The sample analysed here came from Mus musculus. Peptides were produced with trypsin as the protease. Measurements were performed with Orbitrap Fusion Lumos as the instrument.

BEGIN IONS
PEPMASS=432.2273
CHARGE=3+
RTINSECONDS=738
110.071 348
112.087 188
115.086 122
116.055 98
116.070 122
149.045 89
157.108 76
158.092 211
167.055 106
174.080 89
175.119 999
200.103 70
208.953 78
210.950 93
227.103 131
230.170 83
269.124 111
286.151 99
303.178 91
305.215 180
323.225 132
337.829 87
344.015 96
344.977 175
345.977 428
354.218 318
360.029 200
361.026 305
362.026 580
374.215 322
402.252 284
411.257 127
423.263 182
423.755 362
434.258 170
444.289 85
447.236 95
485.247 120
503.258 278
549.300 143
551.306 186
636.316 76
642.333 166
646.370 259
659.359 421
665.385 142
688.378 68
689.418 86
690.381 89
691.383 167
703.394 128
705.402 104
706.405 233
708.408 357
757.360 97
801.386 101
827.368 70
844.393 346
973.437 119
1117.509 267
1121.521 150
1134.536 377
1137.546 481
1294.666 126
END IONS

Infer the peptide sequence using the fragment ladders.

Precursor: m/z 432.2273; charge: 3+; neutral mass: 1293.660 Da.

Reading from the C-terminal end, the y series starts at water plus a proton (19.018):
y1 175.119: +156.101 = R
y2 303.178: +128.059 = Q
y3 374.215: +71.037 = A
y4 503.258: +129.043 = E
y5 659.359: +156.101 = R
From the last y ion to the intact peptide (MH+): 635.31 = a gap that this step does not resolve

Reading the b ions from the N-terminus, with a proton (1.007) as the start:
b1 434.258: +433.251 = E with the terminal +304.21
b3 636.316: +202.058 = tentatively A + M, or D + S, order unknown

That gives (+304.21)-E[202.058 Da]REAQR; these steps do not settle the rest.

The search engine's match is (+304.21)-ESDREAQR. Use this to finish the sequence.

202.058: SD, 202.059 by calculation
Calculated mass 1293.660 Da; observed 1293.660 Da.

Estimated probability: 0.99
Peak assignments:
- y1, 175.12
- y5, 659.36
- y7-NH3, 844.39
- y3, 374.22
- y4, 503.26
- y1-NH3, 158.09
- imm. R-NH3, 112.09
- cleaved tag, 305.22
- b1, 434.26
- y5-NH3, 642.33
- precursor, 1294.67
- y4-H2O, 485.25
- y2-NH3, 286.15
- y6-NH3, 757.36
- y2, 303.18
- y1-H2O, 157.11
- b3, 636.32